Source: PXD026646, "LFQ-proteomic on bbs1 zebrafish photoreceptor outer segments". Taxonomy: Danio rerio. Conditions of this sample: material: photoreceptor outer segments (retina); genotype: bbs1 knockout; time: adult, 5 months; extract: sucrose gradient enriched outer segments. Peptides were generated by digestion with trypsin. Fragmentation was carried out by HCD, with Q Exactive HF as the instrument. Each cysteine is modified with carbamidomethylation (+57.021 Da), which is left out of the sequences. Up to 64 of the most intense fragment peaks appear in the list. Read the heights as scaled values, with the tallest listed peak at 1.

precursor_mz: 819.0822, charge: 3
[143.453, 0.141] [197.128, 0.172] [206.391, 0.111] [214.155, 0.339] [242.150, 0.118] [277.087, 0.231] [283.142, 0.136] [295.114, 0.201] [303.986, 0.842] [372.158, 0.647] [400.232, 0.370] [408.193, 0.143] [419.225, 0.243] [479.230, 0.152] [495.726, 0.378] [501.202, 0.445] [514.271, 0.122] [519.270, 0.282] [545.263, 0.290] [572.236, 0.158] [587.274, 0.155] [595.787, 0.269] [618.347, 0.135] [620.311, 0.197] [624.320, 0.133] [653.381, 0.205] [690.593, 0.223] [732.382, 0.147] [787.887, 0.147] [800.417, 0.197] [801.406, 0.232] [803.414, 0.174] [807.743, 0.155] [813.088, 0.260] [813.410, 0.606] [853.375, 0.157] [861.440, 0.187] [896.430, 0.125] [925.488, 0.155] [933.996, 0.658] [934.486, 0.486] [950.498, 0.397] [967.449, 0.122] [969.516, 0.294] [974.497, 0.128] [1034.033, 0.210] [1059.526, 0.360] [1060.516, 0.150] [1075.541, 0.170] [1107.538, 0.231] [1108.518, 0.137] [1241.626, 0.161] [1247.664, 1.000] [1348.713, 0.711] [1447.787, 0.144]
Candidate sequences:
#1 QLM[Oxidation]EAPANHVTPTVFANTIEQK [high, 99%]
Modified residues: oxidation on M3
Elemental formula: C107H171N29O35S
Mass error: +1.4 ppm
Share of listed intensity explained: 59%
Bonds covered: 11 of 21
Taxon: Danio rerio
Neutral mass: 2454.225 Da
Residues the ladder does not order: Q1-L2, P6-H9, P12-V14, T18-K22
Peak labels: 214.155 a2, 242.150 b2, 277.087 int M[Oxidation]E, 283.142 int PAN, 372.158 b3-NH3, 495.726 b9-H2O(2+), 501.202 b4-NH3, 519.270 int PANHV, 545.263 b10-H2O(2+), 572.236 b5-NH3, 595.787 b11-H2O(2+), 618.347 y5, 732.382 y6, 803.414 y7, 813.088 parent-H2O(3+), 813.410 parent-NH3(3+), 853.375 b8-H2O, 925.488 y17-NH3(2+), 933.996 y17(2+), 950.498 y8, 969.516 y18(2+), 1034.033 y19(2+), 1107.538 b10, 1241.626 b12-CH4SO, 1247.664 y11, 1348.713 y12, 1447.787 y13